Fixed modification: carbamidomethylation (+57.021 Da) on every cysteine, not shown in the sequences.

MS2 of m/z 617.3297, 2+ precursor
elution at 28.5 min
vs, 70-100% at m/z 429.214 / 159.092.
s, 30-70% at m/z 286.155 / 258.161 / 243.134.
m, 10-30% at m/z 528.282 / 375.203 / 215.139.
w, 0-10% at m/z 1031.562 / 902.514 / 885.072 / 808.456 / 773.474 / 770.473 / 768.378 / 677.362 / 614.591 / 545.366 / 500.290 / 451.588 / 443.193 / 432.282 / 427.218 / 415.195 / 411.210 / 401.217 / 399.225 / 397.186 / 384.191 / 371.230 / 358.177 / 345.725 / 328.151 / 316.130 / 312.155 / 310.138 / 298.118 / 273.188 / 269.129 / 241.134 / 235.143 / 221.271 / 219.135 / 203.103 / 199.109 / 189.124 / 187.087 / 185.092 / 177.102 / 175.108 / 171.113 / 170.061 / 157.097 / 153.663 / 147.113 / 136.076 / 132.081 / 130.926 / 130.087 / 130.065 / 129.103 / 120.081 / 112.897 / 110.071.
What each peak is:
- y_9, 1031.56
- y_1-NH3, 130.09
- y_1-H2O, 129.10
- y_8, 902.51
- a_2, 175.11
- b_2-H2O, 185.09
- y_1, 147.11
- y_5, 545.37
- y_5^2, 273.19
- b_2, 203.10
- y_7, 773.47
- y_4, 432.28
Candidate peptides:
  TTEEDIISVVK, probability 75%
  something unlisted, probability 25%
Neutral mass: 1232.645 Da

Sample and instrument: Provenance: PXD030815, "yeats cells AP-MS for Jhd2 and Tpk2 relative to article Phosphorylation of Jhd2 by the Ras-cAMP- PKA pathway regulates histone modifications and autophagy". The material is from Saccharomyces cerevisiae. Sample details: material: affinity-purified protein complexes from cell lysate; medium: YPD rich medium; time: grown to OD600 1.0; extract: anti-FLAG or IgG bead affinity purification, on-bead trypsin digest. Protease: trypsin. MS instrument: Q Exactive HF | fragmentation: HCD.